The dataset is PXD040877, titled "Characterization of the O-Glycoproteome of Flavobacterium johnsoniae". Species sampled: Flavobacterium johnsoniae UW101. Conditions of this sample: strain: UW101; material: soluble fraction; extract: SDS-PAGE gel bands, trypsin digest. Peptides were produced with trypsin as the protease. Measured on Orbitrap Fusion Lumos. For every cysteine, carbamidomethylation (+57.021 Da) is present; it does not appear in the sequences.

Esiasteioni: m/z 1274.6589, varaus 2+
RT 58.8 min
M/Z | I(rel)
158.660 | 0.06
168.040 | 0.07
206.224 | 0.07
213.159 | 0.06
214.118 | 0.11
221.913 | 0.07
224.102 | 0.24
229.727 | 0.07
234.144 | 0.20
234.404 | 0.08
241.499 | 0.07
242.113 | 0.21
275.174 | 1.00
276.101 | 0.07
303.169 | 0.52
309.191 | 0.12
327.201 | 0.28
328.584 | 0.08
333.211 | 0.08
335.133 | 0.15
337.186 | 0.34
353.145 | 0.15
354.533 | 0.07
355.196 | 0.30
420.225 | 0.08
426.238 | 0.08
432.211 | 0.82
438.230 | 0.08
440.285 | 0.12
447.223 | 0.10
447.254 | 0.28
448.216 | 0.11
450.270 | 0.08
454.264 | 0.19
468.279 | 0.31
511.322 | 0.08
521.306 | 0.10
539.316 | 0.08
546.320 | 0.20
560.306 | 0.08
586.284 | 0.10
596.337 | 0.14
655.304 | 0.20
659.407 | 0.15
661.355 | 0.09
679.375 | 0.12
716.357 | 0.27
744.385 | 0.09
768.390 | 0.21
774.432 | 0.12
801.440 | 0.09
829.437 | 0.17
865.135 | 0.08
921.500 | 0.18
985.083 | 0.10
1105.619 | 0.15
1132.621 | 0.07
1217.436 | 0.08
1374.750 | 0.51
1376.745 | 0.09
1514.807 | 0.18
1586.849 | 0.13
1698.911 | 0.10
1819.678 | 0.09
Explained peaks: {"213.159": "internal IV", "214.118": "internal VN", "224.102": "internal PGS-H2O", "234.144": "y2", "242.113": "internal PGS", "275.174": "a2", "276.101": "internal AGM(+15.99)", "303.169": "b2", "327.201": "internal IVN", "333.211": "y3", "355.196": "internal PGSI", "432.211": "b3", "447.223": "internal ALFD", "447.254": "y4", "454.264": "internal PATAL", "468.279": "internal PGSIL", "539.316": "internal PGSILA", "546.320": "y5", "586.284": "b5", "655.304": "b6-H2O", "659.407": "y6", "768.390": "b7-H2O", "774.432": "y7", "921.500": "y8", "1105.619": "y10", "1374.750": "y13", "1514.807": "y15-CH4SO"}
Proposed peptide: (+26.02)-YIEPGSILAGM(+15.99)PATALFDIVNVSK
Reliability: probable
Theoretical neutral mass: 2547.3295 Da
Precursor mass error: -10.3 ppm
Backbone bonds with an ion: 12 of 23
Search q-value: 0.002
Precursor neutral mass: 2547.303 Da
Order not shown by the fragments: Y1-I2, P4-G5, S6-M11, P12-T14, A15-L16, S23-K24